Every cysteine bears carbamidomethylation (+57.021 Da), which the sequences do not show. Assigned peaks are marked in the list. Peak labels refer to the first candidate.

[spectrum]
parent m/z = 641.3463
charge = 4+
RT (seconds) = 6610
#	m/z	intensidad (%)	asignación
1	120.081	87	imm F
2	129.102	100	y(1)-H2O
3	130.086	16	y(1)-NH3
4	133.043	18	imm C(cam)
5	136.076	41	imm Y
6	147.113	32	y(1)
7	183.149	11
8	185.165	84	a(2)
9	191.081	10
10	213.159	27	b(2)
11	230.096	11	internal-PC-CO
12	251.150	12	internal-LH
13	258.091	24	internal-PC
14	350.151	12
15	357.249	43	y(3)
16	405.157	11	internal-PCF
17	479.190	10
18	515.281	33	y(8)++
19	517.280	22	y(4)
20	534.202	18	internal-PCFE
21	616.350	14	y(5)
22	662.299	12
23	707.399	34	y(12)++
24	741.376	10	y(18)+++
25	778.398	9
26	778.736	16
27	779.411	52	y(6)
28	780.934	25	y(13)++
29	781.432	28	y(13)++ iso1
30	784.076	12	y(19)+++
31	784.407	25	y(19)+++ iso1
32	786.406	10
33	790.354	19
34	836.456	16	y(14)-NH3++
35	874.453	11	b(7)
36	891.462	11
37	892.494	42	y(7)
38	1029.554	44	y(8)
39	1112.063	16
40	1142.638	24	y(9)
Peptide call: IVKPCFEQFGTILHIYVCPLK
Chance of being right: 99%
Molecular formula: C121H188N28O29S2 | Theoretical neutral mass: 2561.3538 Da | Mass error: +0.9 ppm | Precursor neutral mass: 2561.356 Da

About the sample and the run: For digestion, trypsin was used. Precursors were fragmented using HCD; instrument: Orbitrap Exploris 480.